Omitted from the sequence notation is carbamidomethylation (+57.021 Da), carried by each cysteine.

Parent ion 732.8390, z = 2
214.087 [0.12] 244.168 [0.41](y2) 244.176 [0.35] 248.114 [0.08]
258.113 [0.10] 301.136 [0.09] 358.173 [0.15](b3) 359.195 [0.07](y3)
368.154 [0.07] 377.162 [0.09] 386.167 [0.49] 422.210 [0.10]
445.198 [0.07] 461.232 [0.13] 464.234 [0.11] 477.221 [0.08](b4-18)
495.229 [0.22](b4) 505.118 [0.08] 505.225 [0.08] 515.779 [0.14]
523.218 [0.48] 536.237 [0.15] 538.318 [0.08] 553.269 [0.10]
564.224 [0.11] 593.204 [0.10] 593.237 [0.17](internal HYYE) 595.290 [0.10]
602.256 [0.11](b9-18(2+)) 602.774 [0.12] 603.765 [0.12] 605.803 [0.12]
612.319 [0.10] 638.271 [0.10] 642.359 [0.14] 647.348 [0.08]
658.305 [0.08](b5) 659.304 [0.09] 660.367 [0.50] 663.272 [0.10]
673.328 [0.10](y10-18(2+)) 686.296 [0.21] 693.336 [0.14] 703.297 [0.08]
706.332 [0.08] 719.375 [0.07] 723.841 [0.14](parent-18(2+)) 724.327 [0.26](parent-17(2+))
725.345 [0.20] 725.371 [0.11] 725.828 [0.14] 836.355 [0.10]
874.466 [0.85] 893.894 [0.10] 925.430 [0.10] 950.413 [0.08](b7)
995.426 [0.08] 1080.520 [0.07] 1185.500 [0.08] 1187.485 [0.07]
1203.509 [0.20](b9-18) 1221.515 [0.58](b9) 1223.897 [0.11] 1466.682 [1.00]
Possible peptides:
* TQQHYYEK[Formyl]DPK [45%]
* [Formyl]-TQQHYYEKDPK [10%]

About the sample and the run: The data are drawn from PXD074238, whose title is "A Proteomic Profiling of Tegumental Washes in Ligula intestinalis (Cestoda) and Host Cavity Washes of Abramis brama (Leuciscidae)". Sample details: extract: PBS wash with protease inhibitors. Peptides were generated by digestion with trypsin. Run on timsTOF Pro.